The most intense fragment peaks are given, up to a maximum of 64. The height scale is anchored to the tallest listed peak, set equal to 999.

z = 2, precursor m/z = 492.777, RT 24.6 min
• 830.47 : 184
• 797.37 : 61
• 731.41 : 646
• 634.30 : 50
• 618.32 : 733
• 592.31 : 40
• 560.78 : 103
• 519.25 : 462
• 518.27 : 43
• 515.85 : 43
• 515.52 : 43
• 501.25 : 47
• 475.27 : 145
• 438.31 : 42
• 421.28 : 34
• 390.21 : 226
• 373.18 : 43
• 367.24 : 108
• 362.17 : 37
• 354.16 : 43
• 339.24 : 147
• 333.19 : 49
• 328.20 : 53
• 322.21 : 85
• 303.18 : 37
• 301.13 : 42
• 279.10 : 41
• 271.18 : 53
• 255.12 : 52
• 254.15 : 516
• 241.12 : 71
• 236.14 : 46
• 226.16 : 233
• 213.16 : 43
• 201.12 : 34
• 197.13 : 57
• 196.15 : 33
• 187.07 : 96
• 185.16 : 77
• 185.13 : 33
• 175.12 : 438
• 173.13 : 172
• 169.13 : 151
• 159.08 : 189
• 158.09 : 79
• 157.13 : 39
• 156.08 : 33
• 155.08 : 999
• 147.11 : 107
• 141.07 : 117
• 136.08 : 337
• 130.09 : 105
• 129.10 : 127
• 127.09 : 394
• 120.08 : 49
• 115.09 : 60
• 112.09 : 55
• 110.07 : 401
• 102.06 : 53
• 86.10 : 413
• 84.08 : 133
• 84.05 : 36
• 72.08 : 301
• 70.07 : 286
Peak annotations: 155.08 = b2, 618.32 = y6, 731.41 = y7, 254.15 = b3, 519.25 = y5, 175.12 = y1, 86.10 = imm(L/I), 127.09 = a2, 72.08 = imm(V), 70.07 = imm(P), 226.16 = a3, 390.21 = y4, 830.47 = y8, 169.13 = internal PV-CO, 339.24 = a4, 367.24 = b4, 158.09 = y1-NH3, 185.16 = internal VL-CO, 197.13 = internal PV, 112.09 = imm(R-NH3), 102.06 = imm(E), 501.25 = y5-H2O, 236.14 = b3-H2O, 213.16 = internal VL, 373.18 = y4-NH3, 303.18 = y3, 84.05 = imm(E-H2O)
Assignment: GPVLVESGAR
Reliability: 99%
Chemical formula: C42H73N13O14 | Calculated mass: 983.5400 Da | Backbone bonds with an ion: 7 of 9 | Order not shown by the fragments: G1-P2, G8-A9

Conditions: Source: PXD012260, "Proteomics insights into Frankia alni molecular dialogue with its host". Material from Frankia alni ACN14a was analysed. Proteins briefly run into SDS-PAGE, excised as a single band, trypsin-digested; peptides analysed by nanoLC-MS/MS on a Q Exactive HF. Sample details: strain: ACN14a. Protease used: trypsin.